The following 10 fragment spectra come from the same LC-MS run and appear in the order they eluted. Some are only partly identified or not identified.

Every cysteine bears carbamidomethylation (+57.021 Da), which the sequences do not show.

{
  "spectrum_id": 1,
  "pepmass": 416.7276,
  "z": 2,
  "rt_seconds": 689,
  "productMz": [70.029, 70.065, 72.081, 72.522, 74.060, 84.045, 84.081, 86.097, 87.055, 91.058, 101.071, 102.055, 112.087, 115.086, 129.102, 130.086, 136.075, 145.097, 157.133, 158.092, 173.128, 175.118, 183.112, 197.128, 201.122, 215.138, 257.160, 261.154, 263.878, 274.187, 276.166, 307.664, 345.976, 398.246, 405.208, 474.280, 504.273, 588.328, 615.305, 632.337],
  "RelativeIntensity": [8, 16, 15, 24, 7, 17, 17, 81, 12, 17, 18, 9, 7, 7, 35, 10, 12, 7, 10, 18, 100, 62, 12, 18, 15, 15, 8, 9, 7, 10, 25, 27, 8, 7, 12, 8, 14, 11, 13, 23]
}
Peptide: SIQVETR
Match probability: 99%
Peak labels:
y1 +R: 175.118
y2 +T: 276.166
y3 +E: 405.208
y4 +V: 504.273
y5 +Q: 632.337
b2 +SI: 201.122
y1-NH3: 158.092
y5-NH3: 615.305
y5-H2O²⁺: 307.664
b2-H2O: 183.112
a2: 173.128
immonium V: 72.081
immonium T: 74.060
immonium E-H2O: 84.045
immonium L/I: 86.097
immonium Q: 101.071
immonium E: 102.055
immonium R-NH3: 112.087

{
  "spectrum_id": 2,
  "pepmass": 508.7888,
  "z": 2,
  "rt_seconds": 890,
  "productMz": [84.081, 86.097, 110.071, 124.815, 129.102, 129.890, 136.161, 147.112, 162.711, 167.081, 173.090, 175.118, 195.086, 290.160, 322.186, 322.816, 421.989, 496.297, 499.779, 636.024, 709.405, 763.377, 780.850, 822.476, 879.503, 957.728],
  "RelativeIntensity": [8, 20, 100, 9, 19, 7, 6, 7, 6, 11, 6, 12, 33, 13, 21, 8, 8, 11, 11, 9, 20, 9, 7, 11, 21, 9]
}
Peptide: HGINVAHIR
Match probability: 99%
Peak labels:
y1 +R: 175.118
y4 +AHI: 496.297
y6 +NV: 709.405
y7 +I: 822.476
y8 +G: 879.503
b2 +HG: 195.086
b3-H2O: 290.160
parent-H2O²⁺: 499.779
int(AHI): 322.186
immonium L/I: 86.097
immonium H: 110.071

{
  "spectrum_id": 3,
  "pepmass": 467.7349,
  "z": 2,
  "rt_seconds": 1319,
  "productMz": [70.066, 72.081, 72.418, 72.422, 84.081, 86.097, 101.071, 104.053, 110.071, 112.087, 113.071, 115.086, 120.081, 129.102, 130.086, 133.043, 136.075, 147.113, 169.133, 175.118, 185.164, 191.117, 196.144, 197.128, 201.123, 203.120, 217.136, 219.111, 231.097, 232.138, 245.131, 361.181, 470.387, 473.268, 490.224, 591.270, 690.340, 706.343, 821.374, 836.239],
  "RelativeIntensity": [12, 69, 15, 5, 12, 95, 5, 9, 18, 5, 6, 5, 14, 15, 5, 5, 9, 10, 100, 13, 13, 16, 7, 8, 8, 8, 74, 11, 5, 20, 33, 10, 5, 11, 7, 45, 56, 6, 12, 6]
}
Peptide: LMVTEEGR
Match probability: 99%
Peak labels:
y1 +R: 175.118
y2 +G: 232.138
y3 +E: 361.181
y4 +E: 490.224
y5 +T: 591.270
y6 +V: 690.340
y7 +M: 821.374
b2 +LM: 245.131
a2: 217.136
int(VT): 201.123
int(TE): 231.097
immonium V: 72.081
immonium L/I: 86.097
immonium M: 104.053
immonium R-NH3: 112.087

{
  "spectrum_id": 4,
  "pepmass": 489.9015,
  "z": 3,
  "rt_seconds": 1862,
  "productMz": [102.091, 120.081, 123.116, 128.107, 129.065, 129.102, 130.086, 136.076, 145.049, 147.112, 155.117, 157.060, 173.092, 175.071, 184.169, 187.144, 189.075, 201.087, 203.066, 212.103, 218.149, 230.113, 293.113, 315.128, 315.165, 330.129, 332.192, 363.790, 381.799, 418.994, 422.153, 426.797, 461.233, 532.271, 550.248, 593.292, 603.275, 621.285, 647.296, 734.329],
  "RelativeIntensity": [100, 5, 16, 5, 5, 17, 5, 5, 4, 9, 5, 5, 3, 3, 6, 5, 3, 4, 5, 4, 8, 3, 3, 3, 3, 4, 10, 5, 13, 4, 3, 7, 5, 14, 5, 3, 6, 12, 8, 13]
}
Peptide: KYEEALSDAENAK
Match probability: 99%
Peak labels:
y1 +K: 147.112
y2 +A: 218.149
y3 +N: 332.192
y4 +E: 461.233
y5 +A: 532.271
y6 +D: 647.296
y7 +S: 734.329
b4: 550.248
b5 +A: 621.285
y1-H2O: 129.102
y1-NH3: 130.086
y3-NH3: 315.165
b5-H2O: 603.275
a5: 593.292
int(AEN): 315.128
int(EEA): 330.129
int(YEE): 422.153
immonium Y: 136.076

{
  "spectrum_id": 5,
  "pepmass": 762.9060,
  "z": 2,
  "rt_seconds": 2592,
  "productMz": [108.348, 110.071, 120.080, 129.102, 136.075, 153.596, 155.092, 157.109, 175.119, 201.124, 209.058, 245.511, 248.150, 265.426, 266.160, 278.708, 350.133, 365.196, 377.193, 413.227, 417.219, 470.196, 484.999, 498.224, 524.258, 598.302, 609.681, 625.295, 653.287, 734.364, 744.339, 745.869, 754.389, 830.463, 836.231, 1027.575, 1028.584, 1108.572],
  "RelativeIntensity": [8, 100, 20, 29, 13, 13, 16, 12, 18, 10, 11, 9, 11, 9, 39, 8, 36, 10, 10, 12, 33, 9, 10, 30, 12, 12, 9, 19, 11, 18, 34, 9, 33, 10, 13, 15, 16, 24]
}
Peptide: RPEDGIVLIDQNR
Match probability: 90%
Peak labels:
y1 +R: 175.119
y3 +QN: 417.219
y9: 1027.575
b4: 498.224
y1-H2O: 157.109
b3-H2O: 365.196
parent-NH3²⁺: 754.389
y9 M+1: 1028.584

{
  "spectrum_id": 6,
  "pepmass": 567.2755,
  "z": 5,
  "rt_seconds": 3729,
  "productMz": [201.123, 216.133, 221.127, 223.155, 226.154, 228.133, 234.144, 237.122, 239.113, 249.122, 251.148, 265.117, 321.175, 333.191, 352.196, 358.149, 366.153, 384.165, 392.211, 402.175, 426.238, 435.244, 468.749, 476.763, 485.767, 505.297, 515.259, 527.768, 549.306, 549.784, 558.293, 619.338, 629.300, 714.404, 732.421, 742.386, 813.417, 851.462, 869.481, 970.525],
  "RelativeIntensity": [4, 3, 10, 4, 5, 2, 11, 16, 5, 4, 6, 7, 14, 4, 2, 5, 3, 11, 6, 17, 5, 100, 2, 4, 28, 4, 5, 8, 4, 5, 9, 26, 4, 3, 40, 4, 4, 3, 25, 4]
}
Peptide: TVTFM(ox)PKPIFGDNGSGMHTHQSIWK
Match probability: 30%
Other candidates: TVTFMPKPIFGDNGSGM(ox)HTHQSIWK - 30%
Peak labels (best match):
y2 +WK: 333.191
b2 +TV: 201.123

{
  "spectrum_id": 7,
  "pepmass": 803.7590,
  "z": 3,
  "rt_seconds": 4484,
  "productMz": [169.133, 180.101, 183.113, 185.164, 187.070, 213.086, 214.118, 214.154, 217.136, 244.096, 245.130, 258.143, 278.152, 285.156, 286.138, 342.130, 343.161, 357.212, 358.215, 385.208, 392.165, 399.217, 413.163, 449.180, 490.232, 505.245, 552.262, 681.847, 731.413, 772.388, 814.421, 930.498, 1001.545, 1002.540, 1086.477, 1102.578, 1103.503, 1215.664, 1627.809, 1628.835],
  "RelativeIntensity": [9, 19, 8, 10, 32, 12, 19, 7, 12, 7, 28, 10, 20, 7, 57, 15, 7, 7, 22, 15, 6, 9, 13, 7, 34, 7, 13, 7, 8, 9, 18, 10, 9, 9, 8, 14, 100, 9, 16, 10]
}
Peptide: GEVVIGVGAPDEALTAAQLKPDMK
Match probability: 90%
Peak labels:
y2 +MK: 278.152
y4 +PD: 490.232
y6 +LK: 731.413
y8 +AQ: 930.498
y9 +A: 1001.545
y10 +T: 1102.578
y11 +L: 1215.664
y15: 1627.809
y15²⁺: 814.421
b2 +GE: 187.070
b3 +V: 286.138
b4 +V: 385.208
a3: 258.143
a4: 357.212
int(GVG): 214.118
int(GVGA): 285.156
int(PDE): 342.130
int(APDE): 413.163
y9 M+1: 1002.540

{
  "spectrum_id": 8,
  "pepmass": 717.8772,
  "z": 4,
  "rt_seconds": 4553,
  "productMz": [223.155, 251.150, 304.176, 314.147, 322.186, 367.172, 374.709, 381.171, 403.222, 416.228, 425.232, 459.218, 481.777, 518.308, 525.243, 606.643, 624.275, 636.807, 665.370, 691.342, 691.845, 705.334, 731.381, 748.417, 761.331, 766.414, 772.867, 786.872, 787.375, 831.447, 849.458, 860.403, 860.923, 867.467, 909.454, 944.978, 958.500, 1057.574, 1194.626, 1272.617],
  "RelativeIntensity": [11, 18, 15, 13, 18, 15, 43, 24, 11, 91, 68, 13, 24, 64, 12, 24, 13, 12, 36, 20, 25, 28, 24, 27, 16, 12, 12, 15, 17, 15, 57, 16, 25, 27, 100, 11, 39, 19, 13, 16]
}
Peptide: HLAPVFTTLAPPDGWAHVGAVGAGHYVK
Match probability: 90%
Peak labels:
y7: 731.381
y10 +GAV: 958.500
y11 +V: 1057.574
y12 +H: 1194.626
y17²⁺: 860.923
y18²⁺ +P: 909.454
y18³⁺: 606.643
y19²⁺ +A: 944.978
b2 +HL: 251.150
b3 +A: 322.186
b5 +PV: 518.308
b6 +F: 665.370
b7 +T: 766.414
b8 +T: 867.467
b3-H2O: 304.176
b7-H2O: 748.417
b7-H2O²⁺: 374.709
b8-H2O: 849.458
b8-H2O²⁺: 425.232
b9-H2O²⁺: 481.777
a2: 223.155
int(PPDGWA): 624.275

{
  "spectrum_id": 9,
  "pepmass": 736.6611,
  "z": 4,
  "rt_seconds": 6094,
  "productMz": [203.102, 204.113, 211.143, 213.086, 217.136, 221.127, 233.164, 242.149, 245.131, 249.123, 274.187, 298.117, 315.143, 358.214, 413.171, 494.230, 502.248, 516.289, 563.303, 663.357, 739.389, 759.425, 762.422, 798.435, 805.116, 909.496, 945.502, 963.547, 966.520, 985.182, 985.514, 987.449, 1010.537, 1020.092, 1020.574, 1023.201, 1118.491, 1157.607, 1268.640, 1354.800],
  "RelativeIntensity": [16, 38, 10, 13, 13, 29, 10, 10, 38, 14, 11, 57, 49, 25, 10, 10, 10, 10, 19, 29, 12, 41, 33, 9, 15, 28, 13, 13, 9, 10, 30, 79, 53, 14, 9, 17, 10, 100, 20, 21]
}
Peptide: FTEETALILSLENKPGALKEVADLLTK
Match probability: 60%
Peak labels:
y13: 1354.800
y18²⁺: 963.547
y19²⁺ +L: 1020.092
b2 +FT: 249.123
a2: 221.127

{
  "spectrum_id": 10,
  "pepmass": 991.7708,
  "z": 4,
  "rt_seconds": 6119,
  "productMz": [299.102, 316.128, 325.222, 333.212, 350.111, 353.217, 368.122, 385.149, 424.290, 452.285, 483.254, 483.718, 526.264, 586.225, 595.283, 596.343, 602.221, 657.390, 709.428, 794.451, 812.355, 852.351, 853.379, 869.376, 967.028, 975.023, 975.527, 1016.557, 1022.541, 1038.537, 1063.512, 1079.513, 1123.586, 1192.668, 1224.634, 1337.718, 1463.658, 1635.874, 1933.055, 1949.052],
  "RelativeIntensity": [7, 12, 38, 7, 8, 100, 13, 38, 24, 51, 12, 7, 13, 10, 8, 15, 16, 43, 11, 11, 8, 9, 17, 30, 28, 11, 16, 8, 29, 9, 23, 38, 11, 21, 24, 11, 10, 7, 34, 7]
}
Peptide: GPIPM(ox)DGANPIWESVPGVVVPLSGQLITTPMHPNISVK
Match probability: 90%
Peak labels:
y3 +SVK: 333.212
y6 +PNI: 657.390
y7 +H: 794.451
y9 +PM: 1022.541
y10 +T: 1123.586
y11 +T: 1224.634
y12 +I: 1337.718
y15 +GQL: 1635.874
y18 +PLS: 1933.055
y18²⁺: 967.028
y19²⁺ +V: 1016.557
y23²⁺: 1192.668
b9: 869.376
b11 +PI: 1079.513
b9-NH3: 852.351
b14-H2O: 1463.658
int(WE): 316.128
int(VPGV): 353.217
int(PGVVV): 452.285
int(PLSGQ): 483.254
int(PIWE): 526.264
int(PM(ox)DGAN): 602.221

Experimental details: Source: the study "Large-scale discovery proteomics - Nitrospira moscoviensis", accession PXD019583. Taxonomy: Nitrospira moscoviensis. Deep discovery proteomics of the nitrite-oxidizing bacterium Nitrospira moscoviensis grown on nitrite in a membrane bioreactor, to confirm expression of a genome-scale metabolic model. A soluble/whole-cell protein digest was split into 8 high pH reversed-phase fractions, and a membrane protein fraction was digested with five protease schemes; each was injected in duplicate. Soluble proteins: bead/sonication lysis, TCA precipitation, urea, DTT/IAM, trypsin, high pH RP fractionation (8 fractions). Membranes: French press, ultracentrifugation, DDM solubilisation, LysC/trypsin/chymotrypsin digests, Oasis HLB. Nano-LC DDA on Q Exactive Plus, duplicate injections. Sample details: run type: fraction series; strain: M-1; genome: NZ_CP011801.1; material: cells; medium: NOB mineral salts medium with nitrite; setting: membrane bioreactor, steady state; extract: soluble protein fraction, high pH reversed-phase fractionated; fraction: high pH fraction 8. The proteins had been digested by trypsin.